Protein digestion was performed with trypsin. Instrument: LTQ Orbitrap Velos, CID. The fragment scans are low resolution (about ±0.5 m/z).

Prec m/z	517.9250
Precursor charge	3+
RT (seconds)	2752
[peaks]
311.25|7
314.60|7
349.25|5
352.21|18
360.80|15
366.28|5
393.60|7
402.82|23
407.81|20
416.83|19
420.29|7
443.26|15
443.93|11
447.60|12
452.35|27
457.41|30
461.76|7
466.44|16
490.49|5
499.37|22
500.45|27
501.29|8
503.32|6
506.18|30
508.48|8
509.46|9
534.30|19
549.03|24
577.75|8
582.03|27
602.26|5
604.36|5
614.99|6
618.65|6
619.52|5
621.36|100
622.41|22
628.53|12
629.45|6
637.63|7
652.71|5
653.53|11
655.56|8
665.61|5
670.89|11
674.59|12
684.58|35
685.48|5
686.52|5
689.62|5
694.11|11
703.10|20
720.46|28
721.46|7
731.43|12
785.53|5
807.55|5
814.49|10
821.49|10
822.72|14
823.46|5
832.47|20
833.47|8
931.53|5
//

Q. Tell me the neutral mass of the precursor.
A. The calculation (m/z − 1.00728) × 3 returns 1550.753 Da.

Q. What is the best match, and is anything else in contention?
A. FGFHELTVSNAAMK
Certainty: 0.99

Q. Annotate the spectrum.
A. 311.25 y6²⁺, 349.25 y3, 352.21 b3, 360.80 y7²⁺, 366.28 b6²⁺, 407.81 b7-H2O²⁺, 416.83 b7²⁺, 420.29 y4, 457.41 b8-H2O²⁺, 466.44 b8²⁺, 534.30 y5, 602.26 b11²⁺, 604.36 y6-NH3, 621.36 y6, 622.41 y6 13C, 674.59 y12²⁺, 703.10 y13²⁺, 720.46 y7, 721.46 y7 13C, 731.43 b6, 814.49 b7-H2O, 821.49 y8, 832.47 b7, 833.47 b7 13C, 931.53 b8

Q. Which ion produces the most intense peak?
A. The peak at m/z 621.36 belongs to y6, i.e. the last 6 residues (SNAAMK), charge 1+.

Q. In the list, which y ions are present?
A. y3, y4, y5, y6, y7, y8, y12 and y13.